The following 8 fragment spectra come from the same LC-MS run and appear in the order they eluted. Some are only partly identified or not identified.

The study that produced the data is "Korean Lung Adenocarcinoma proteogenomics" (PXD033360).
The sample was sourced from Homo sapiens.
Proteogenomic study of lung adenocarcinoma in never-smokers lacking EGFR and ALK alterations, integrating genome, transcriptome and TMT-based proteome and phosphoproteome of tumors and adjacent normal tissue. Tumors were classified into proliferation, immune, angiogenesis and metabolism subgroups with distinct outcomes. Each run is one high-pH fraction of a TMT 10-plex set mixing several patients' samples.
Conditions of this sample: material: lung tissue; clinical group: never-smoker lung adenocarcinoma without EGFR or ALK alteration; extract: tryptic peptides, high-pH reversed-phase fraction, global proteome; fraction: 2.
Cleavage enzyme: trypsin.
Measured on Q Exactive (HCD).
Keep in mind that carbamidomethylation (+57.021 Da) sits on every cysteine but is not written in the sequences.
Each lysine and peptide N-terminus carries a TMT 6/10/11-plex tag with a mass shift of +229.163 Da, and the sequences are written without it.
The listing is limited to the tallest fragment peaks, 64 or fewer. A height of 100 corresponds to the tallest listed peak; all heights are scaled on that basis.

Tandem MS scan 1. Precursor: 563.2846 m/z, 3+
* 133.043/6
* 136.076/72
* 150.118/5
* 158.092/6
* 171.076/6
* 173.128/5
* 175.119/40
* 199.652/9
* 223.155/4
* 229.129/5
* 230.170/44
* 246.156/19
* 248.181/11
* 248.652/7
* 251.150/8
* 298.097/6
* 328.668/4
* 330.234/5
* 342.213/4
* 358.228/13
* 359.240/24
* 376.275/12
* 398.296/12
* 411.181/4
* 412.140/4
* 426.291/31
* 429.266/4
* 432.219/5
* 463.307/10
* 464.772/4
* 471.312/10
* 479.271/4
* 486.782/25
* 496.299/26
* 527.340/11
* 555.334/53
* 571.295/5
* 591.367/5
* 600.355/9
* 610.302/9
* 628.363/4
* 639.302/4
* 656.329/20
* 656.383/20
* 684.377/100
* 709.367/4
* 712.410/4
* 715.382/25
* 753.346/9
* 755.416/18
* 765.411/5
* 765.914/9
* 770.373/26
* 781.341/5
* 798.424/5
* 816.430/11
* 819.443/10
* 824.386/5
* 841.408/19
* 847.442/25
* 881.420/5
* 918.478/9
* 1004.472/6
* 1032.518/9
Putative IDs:
* PVEEYANCHLAR, confident, 99%
Bonds covered: 10 of 11; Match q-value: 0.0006; Order not shown by the fragments: P1-V2
Fragment annotation: 133.04 [imm(C(cam))], 136.08 [imm(Y)], 158.09 [y1-NH3], 175.12 [y1], 223.16 [HL-CO internal], 229.13 [y2-NH3], 230.17 [cleaved tag], 246.16 [y2], 248.65 [y4 2+], 251.15 [HL internal], 298.10 [CH internal], 328.67 [y5 2+], 342.21 [y3-NH3], 359.24 [y3], 398.30 [a2], 411.18 [CHL internal], 412.14 [NCH internal], 426.29 [b2], 479.27 [y4-NH3], 496.30 [y4], 527.34 [a3], 555.33 [b3], 639.30 [y5-NH3], 656.33 [y5], 656.38 [a4], 684.38 [b4], 753.35 [y6-NH3], 770.37 [y6], 819.44 [a5], 824.39 [y7-NH3], 841.41 [y7], 847.44 [b5], 918.48 [b6], 1004.47 [y8], 1032.52 [b7]

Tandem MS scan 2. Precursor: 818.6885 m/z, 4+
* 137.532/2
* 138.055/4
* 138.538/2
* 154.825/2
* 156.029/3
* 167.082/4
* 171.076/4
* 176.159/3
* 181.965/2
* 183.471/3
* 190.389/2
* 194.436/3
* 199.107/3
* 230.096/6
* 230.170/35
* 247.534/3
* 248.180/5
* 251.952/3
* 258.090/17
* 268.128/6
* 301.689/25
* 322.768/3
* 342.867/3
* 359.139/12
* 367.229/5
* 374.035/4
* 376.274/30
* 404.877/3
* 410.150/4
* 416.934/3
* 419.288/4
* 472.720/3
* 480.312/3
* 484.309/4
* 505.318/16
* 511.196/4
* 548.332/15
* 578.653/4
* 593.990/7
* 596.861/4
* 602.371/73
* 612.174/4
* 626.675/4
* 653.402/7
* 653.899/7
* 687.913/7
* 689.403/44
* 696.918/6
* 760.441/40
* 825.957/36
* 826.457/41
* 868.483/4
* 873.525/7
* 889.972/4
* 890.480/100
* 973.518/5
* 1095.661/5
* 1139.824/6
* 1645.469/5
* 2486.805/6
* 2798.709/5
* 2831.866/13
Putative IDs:
* HIKEEPLSEEEPCTSTAIASPEK via the M+2 peak, confident, 99%
Bonds covered: 15 of 22; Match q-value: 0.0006; Order not shown by the fragments: P12-A17
Fragment annotation: 230.10 [PC-CO internal], 230.17 [cleaved tag], 258.09 [PC internal], 301.69 [y3 2+], 359.14 [PCT internal], 367.23 [b1], 376.27 [y1], 419.29 [b3 2+], 480.31 [b2], 505.32 [y2], 548.33 [b5 2+], 593.99 [b11 3+], 596.86 [b6 2+], 602.37 [y3], 653.40 [b7 2+], 653.90 [b7 2+ M+1], 687.91 [b8-H2O 2+], 689.40 [y4], 696.92 [b8 2+], 760.44 [y5], 825.96 [b10 2+], 826.46 [b10 2+ M+1], 873.53 [y6], 890.48 [b11 2+], 1095.66 [b5]

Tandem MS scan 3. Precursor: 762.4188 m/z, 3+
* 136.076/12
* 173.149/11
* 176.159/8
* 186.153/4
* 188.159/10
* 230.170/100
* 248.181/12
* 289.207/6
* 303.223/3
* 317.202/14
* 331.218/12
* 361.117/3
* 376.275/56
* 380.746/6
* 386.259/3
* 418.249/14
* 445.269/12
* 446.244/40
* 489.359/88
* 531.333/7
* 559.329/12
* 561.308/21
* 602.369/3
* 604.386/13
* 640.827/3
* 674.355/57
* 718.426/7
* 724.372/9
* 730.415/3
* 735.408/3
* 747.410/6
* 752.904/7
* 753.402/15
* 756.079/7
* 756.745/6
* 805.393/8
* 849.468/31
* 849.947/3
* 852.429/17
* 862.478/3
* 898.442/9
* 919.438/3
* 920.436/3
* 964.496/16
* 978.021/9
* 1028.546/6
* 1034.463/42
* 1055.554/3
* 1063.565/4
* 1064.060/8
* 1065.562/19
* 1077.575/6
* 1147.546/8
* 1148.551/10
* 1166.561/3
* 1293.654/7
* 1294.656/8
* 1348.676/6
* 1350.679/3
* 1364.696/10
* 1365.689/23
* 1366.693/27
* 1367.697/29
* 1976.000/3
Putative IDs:
* TTEYQLSTLEERDIK via the M+1 peak, confident, 99%
Bonds covered: 9 of 14; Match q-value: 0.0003; Order not shown by the fragments: T2-E3, L6-E10
Fragment annotation: 136.08 [imm(Y)], 230.17 [cleaved tag], 303.22 [a1], 331.22 [b1], 376.28 [y1], 380.75 [y4 2+], 445.27 [y5 2+], 489.36 [y2], 561.31 [b3], 604.39 [y3], 724.37 [b4], 756.08 [precursor-H2O 3+], 852.43 [b5], 862.48 [y12 2+], 898.44 [b13 2+]

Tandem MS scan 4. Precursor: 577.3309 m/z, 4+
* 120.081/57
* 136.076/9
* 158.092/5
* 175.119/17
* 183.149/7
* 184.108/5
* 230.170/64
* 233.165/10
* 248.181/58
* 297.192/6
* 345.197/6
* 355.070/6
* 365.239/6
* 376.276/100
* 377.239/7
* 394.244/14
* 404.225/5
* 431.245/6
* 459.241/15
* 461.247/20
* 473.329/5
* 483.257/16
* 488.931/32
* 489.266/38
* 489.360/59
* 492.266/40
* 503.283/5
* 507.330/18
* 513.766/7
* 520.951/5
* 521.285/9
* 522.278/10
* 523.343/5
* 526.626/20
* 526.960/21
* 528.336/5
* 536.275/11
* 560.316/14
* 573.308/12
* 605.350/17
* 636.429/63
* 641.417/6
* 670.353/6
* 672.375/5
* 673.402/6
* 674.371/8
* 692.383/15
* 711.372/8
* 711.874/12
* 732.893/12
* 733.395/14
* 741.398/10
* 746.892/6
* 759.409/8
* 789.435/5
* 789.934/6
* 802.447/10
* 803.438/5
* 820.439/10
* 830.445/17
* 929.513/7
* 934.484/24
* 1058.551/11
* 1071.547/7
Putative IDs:
* FDLSQNHPLGM[Oxidation]AIFLK via the M+1 peak, leaning, 80%
* FDLSQNHP[Oxidation]LGMAIFLK via the M+1 peak, doubtful, 10%
Fragment annotation (best match): 120.08 [imm(F)], 230.17 [cleaved tag], 376.28 [y1], 377.24 [b1], 489.36 [y2], 492.27 [b2], 536.28 [b7 2+], 605.35 [b3], 636.43 [y3], 674.37 [b4-H2O], 692.38 [b4], 820.44 [b5], 934.48 [b6], 1071.55 [b7]

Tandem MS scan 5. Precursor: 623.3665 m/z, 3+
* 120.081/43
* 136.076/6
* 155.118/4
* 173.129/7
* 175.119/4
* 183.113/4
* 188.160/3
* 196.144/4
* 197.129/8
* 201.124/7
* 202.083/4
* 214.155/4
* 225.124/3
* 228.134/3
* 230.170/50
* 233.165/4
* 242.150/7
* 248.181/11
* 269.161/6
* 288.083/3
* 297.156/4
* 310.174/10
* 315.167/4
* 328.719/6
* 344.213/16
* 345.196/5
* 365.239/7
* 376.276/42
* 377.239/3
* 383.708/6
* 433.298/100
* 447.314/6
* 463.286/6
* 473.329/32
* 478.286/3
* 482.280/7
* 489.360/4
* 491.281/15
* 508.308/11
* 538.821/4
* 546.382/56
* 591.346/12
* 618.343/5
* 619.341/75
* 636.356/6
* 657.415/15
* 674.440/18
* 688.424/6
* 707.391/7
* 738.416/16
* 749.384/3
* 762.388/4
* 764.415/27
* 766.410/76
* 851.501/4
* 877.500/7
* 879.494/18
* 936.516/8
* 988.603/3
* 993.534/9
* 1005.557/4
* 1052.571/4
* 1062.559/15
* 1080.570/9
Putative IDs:
* NFQFIGGSLQIGK via the M+1 peak, confident, 99%
Bonds covered: 12 of 12; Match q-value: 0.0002; Order not shown by the fragments: none
Fragment annotation: 120.08 [imm(F)], 173.13 [SL-CO internal], 183.11 [SL-H2O internal], 201.12 [SL internal], 202.08 [GGS internal], 214.16 [LQ-CO internal], 228.13 [IGG internal], 230.17 [cleaved tag], 242.15 [LQ internal], 315.17 [IGGS internal], 344.21 [b1], 376.28 [y1], 433.30 [y2], 463.29 [a2], 491.28 [b2], 546.38 [y3], 591.35 [a3], 619.34 [b3], 657.42 [y4-NH3], 674.44 [y4], 738.42 [a4], 749.38 [b4-NH3], 766.41 [b4], 851.50 [a5], 879.49 [b5], 936.52 [b6], 988.60 [y8], 993.53 [b7], 1052.57 [a8], 1062.56 [b8-H2O], 1080.57 [b8]

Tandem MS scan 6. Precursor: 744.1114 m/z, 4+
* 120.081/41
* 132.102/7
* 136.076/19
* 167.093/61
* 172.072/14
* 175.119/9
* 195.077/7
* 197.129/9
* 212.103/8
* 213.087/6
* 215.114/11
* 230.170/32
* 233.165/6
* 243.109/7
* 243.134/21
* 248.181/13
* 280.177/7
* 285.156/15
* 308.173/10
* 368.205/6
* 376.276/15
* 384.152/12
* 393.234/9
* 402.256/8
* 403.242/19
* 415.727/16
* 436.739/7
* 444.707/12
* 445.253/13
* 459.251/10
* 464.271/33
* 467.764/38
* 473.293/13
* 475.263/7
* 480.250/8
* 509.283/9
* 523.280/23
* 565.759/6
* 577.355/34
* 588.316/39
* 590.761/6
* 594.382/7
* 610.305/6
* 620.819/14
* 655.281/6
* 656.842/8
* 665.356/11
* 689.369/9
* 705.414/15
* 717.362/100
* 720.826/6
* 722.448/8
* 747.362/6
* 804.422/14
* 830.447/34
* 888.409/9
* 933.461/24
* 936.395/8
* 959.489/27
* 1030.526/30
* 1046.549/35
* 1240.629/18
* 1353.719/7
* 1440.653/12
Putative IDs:
* TAADELEAFLGGGAPGGRHPGGGDYEEL via the M+1 peak, fairly confident, 90%
Bonds covered: 10 of 27; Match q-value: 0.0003; Order not shown by the fragments: T1-A2, F9-A14, P15-H19, P20-E27
Fragment annotation: 120.08 [imm(F)], 132.10 [y1], 136.08 [imm(Y)], 172.07 [GGG internal], 212.10 [PGG internal], 230.17 [cleaved tag], 243.11 [GGGA internal], 243.13 [y2-H2O], 285.16 [LGGG internal], 368.21 [PGGR internal], 384.15 [PGGGD internal], 402.26 [b2], 473.29 [b3], 588.32 [b4], 689.37 [a5], 717.36 [b5], 720.83 [y14 2+], 830.45 [b6], 936.40 [y9], 959.49 [b7], 1030.53 [b8], 1440.65 [y14]

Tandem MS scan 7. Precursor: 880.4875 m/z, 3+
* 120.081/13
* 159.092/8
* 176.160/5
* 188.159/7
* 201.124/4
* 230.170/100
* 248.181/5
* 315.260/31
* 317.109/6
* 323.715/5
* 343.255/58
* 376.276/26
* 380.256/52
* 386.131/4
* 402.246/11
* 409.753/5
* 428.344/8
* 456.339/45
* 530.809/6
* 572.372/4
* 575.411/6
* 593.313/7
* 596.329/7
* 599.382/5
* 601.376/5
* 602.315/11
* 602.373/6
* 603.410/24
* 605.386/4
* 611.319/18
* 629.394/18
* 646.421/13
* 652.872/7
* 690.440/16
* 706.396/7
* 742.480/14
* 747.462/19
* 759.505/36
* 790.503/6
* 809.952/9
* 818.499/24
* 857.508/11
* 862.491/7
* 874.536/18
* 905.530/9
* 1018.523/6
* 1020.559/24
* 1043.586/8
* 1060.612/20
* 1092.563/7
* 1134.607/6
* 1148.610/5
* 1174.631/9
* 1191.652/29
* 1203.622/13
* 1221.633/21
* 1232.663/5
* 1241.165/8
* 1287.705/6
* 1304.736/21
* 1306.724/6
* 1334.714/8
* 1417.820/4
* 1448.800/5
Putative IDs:
* LLFSGASDNSIIMWDIGGRK via the M+1 peak, confident, 99%
Bonds covered: 17 of 19; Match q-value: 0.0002; Order not shown by the fragments: G17-R19
Fragment annotation: 120.08 [imm(F)], 159.09 [imm(W)], 201.12 [SI internal], 230.17 [cleaved tag], 315.26 [a1], 317.11 [SDN internal], 323.72 [y4 2+], 343.26 [b1], 376.28 [y1], 380.26 [y5 2+], 428.34 [a2], 456.34 [b2], 530.81 [y7 2+], 572.37 [y3-NH3], 575.41 [a3], 596.33 [y8 2+], 603.41 [b3], 629.39 [y4-NH3], 646.42 [y4], 652.87 [y9 2+], 690.44 [b4], 742.48 [y5-NH3], 747.46 [b5], 759.51 [y5], 790.50 [a6], 809.95 [y12 2+], 818.50 [b6], 857.51 [y6-NH3], 874.54 [y6], 905.53 [b7], 1018.52 [y17 2+], 1020.56 [b8], 1043.59 [y7-NH3], 1060.61 [y7], 1134.61 [b9], 1148.61 [y19 2+], 1174.63 [y8-NH3], 1191.65 [y8], 1203.62 [b10-H2O], 1221.63 [b10], 1287.71 [y9-NH3], 1304.74 [y9], 1306.72 [a11], 1334.71 [b11], 1417.82 [y10]

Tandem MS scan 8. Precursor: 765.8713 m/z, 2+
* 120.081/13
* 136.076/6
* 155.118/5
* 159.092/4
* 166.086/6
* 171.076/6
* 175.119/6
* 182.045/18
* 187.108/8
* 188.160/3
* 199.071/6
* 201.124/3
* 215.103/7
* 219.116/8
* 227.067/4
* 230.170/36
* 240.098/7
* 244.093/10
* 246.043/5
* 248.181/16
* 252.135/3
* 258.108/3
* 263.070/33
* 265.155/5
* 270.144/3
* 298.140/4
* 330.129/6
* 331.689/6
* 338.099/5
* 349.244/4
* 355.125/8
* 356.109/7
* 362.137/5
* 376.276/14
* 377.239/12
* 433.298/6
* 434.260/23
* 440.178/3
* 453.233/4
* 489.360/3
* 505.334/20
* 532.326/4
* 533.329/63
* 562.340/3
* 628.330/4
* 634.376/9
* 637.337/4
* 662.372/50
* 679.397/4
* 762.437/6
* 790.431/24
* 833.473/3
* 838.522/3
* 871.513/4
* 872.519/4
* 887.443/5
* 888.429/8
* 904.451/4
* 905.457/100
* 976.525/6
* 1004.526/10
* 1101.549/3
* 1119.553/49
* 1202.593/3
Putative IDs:
* FGVEQDVDM[Oxidation]VF, confident, 99%
Bonds covered: 10 of 10; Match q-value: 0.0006; Order not shown by the fragments: none
Fragment annotation: 120.08 [imm(F)], 166.09 [y1], 187.11 [DV-CO internal], 215.10 [DV internal], 230.17 [cleaved tag], 240.10 [EQ-H2O internal], 244.09 [QD internal], 258.11 [EQ internal], 263.07 [DM[Oxidation] internal], 265.16 [y2], 330.13 [DVD internal], 349.24 [a1], 362.14 [VDM[Oxidation] internal], 377.24 [b1], 434.26 [b2], 505.33 [a3], 533.33 [b3], 634.38 [a4], 662.37 [b4], 762.44 [a5], 790.43 [b5], 887.44 [b6-H2O], 888.43 [b6-NH3], 905.46 [b6], 976.53 [a7], 1004.53 [b7], 1101.55 [b8-H2O], 1119.55 [b8], 1202.59 [b9-CH4SO]